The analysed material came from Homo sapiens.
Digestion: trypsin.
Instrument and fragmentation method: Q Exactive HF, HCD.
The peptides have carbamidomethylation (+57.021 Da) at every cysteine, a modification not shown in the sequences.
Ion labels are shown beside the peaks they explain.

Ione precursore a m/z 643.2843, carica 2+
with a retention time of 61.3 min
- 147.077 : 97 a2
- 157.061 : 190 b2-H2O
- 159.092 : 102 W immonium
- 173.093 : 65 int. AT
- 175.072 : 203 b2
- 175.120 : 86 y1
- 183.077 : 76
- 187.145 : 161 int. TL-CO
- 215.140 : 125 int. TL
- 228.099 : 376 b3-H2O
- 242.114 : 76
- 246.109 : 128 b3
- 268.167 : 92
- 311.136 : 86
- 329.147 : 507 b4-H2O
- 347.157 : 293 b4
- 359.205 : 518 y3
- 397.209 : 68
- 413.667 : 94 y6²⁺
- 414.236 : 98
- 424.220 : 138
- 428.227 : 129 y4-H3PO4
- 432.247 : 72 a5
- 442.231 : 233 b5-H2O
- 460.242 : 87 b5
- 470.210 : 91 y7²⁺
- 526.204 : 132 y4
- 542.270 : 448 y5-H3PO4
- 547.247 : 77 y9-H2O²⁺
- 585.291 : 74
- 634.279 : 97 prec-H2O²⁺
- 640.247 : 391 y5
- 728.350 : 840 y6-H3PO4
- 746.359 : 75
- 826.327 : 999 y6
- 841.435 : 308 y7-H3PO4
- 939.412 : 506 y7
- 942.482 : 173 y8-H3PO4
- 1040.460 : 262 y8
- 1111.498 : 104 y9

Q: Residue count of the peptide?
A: The peptide has 11 residues.

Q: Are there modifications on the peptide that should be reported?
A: Reportable modification: yes; phosphorylation on S8.

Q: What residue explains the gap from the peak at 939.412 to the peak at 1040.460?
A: Between the peaks lies a gap of 101.048, matching threonine (T), for which the residue mass is 101.048.

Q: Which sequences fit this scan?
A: SSATLWNS[Phospho]PSR
Est. probability: 95%

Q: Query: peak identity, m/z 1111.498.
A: At m/z 1111.498: y9, corresponding to the last 9 residues (ATLWNSPSR), charge 1+.